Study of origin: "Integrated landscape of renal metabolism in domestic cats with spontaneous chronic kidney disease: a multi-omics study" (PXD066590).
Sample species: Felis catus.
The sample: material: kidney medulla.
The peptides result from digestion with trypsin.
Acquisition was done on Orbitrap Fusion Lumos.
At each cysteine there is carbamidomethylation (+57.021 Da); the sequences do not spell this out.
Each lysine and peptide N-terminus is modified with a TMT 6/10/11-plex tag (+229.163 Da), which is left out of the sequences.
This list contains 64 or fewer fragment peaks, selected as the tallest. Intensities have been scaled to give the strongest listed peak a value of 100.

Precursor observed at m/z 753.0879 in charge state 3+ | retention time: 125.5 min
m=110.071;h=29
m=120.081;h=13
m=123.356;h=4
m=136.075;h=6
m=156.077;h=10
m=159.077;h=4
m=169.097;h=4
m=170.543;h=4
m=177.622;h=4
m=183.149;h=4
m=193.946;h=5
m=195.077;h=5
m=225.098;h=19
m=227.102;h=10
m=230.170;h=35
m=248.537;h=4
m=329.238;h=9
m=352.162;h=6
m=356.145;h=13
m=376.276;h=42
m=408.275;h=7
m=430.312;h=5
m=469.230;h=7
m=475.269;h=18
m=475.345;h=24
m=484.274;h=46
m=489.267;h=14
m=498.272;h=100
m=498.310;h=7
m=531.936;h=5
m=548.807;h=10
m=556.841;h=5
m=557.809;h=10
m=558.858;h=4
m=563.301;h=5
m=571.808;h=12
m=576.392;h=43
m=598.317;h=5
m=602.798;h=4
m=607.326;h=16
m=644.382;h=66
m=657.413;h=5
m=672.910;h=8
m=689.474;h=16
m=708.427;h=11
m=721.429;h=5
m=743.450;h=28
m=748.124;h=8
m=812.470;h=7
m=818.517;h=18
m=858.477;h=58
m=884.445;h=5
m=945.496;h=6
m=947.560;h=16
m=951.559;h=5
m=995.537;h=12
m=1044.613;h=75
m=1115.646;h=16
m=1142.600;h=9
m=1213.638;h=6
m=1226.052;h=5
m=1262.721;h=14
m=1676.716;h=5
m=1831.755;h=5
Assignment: VSLDVN(+0.98)HFAPEELTVK
Certainty: 0.99
Chemical formula: C97[13C]8H167N21[15N]2O31 | Calculated monoisotopic mass: 2256.2407 Da | Precursor mass error: +0.5 ppm | Matched intensity: 73% | Cleavages seen: 13 of 15 | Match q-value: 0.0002 | Observed mass: 2256.242 Da | Order taken from the database: S2-D4
Matched peaks:
mz,ion
376.276,y1 +K
475.345,y2 +V
576.392,y3 +T
689.474,y4 +L
818.517,y5 +E
947.560,y6 +E
1044.613,y7 +P
1115.646,y8 +A
1262.721,y9 +F
329.238,b1 +V
644.382,b4 +SLD
743.450,b5 +V
858.477,b6 +N(+0.98)
995.537,b7 +H
498.272,b7 2+
1142.600,b8 +F
571.808,b8 2+
1213.638,b9 +A
607.326,b9 2+
489.267,b7-H2O 2+
598.317,b9-H2O 2+
169.097,internal-AP
227.102,internal-PE
352.162,internal-VN(+0.98)H
356.145,internal-PEE
469.230,internal-PEEL
110.071,immonium H
120.081,immonium F
230.170,intact tag